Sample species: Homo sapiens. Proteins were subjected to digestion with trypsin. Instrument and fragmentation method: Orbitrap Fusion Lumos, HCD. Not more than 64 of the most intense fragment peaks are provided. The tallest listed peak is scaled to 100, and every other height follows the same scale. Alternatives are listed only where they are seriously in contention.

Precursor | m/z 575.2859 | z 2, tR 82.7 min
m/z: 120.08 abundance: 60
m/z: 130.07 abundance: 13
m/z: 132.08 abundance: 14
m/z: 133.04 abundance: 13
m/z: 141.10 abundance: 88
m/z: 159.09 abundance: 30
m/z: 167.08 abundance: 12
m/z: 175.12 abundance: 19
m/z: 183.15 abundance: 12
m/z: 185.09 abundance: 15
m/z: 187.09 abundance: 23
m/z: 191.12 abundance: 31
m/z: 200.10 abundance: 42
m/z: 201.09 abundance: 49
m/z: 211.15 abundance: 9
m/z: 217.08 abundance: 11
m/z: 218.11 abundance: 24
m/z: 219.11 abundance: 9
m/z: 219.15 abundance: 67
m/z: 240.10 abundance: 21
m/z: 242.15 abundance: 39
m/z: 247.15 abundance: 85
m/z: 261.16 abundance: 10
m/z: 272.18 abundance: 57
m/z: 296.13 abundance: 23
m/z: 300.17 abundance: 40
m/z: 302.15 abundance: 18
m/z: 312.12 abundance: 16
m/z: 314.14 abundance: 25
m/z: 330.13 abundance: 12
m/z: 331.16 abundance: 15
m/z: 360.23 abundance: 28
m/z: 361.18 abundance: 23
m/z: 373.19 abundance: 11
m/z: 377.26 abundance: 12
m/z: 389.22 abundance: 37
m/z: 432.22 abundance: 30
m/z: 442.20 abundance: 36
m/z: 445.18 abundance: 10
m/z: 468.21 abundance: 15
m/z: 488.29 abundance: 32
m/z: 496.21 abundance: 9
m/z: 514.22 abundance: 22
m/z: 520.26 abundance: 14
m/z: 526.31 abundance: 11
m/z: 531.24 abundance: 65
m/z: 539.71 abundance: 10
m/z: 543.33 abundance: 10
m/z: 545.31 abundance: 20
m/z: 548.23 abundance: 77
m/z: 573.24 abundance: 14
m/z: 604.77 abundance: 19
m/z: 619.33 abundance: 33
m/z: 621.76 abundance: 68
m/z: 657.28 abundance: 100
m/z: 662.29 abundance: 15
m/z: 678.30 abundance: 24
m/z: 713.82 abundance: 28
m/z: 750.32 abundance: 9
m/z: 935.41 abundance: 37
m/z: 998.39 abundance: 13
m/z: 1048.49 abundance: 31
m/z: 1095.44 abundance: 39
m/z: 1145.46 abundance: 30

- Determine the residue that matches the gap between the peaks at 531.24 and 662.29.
  Difference 131.05, in line with methionine (M) (residue mass 131.04).

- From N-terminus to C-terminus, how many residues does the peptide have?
  10 residues in total.

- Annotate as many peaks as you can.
  218.11  y2
531.24  y5
662.29  y6
247.15  b2
360.23  b3
488.29  b4
619.33  b5
200.10  y2-H2O
201.09  y2-NH3
330.13  y3-NH3
514.22  y5-NH3
219.15  a2
296.13  internal PSE-H2O
314.14  internal PSE
373.19  internal LQM
389.22  internal FLQ
442.20  internal PSEQ
445.18  internal MPSE
520.26  internal FLQM
120.08  imm(F)

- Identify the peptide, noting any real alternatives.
  VFLQMPSEQA
Confidence in the match: 99%
Next best: none in contention

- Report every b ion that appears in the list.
  b2, b3, b4 and b5.

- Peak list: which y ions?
  y2, y5 and y6.

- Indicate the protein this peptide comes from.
  Collagen alpha-1(VIII) chain (COL8A1, P27658), residues 714 to 723.

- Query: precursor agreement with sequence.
  The m/z should be 575.2841 in theory, so the error is +3.2 ppm.